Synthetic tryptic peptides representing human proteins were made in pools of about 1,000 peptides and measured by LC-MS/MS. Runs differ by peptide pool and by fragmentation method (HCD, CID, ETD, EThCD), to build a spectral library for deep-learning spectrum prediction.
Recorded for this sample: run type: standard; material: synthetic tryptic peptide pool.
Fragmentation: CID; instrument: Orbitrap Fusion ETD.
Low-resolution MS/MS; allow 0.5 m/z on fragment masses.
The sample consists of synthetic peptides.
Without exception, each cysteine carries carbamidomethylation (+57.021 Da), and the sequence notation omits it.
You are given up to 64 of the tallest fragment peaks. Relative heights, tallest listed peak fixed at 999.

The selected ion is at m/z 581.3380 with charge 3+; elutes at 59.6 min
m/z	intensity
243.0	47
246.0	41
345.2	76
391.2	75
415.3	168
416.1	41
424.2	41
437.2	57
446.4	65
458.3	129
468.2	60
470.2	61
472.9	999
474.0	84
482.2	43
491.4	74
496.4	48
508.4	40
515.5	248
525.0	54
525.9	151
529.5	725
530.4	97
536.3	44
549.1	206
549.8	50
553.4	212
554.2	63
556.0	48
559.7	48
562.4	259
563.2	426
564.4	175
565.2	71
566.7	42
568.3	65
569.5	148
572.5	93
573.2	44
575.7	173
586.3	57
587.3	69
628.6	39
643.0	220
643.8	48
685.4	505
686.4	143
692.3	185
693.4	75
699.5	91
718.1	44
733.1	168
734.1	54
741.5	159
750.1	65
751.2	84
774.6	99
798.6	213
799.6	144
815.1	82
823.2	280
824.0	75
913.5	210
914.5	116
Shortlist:
  PPLEAAIHDIVQLVAR - secure
Mass error: +2.0 ppm
Intensity explained: 57%
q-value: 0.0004
Stretches of unproven order: A6-I7, A15-R16
Annotated peaks: y2 246.0; y3 345.2; b8++ 415.3; b4 437.2; y4 458.3; b9++ 472.9; b5 508.4; y9++ 525.9; b10++ 529.5; y15+++ 549.1; y5-H2O 568.3; parent-H2O+++ 575.7; y5 586.3; b12++ 643.0; y6 685.4; y6 isotope 686.4; b7 692.3; b7 isotope 693.4; b13++ 699.5; y13++ 718.1; y14++ 774.6; y7 798.6; y15++ 823.2; y8 913.5; y8 isotope 914.5